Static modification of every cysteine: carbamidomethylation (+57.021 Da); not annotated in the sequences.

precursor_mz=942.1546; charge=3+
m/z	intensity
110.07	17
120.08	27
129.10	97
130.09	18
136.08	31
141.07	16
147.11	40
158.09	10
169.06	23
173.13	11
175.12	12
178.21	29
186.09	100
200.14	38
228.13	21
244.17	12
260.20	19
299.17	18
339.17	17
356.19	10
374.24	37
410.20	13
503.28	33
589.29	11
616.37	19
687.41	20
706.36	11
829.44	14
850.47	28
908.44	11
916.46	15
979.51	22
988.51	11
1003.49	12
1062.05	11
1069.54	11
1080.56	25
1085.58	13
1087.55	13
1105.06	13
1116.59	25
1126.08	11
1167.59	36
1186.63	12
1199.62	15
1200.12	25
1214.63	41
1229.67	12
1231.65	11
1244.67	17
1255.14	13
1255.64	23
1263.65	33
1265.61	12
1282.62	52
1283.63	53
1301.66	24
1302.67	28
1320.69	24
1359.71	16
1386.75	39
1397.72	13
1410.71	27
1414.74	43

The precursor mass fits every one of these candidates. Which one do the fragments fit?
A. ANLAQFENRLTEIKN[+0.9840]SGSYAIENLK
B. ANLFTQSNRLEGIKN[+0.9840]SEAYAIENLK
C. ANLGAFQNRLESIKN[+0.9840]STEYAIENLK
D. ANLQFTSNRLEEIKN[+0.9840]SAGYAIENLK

Answer: C
b and y ions matched: 12 for A, 12 for B, 25 for C and 14 for D.

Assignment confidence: 0.99
Marked peaks:
120.08 immonium F
129.10 y1-H2O
130.09 y1-NH3
136.08 immonium Y
147.11 y1
158.09 a2
169.06 b2-NH3
186.09 b2
200.14 internal-NL-CO
228.13 internal-NL
260.20 y2
299.17 b3
339.17 b4-NH3
356.19 b4
374.24 y3
410.20 b5-NH3
503.28 y4
616.37 y5
687.41 y6
829.44 b15(2+)
850.47 y7
979.51 y8
1062.05 y18(2+)
1080.56 y9
1085.58 b10
1105.06 b20(2+)
1126.08 y19(2+)
1167.59 y10
1186.63 a11
1199.62 y20(2+)
1200.12 y20(2+)+i
1214.63 b11
1255.14 y22-NH3(2+)
1255.64 y22-NH3(2+)+i
1263.65 y22(2+)
1282.62 y11
1283.63 y11+i
1301.66 b12
1302.67 b12+i
1386.75 a13
1397.72 b13-NH3
1410.71 y12
1414.74 b13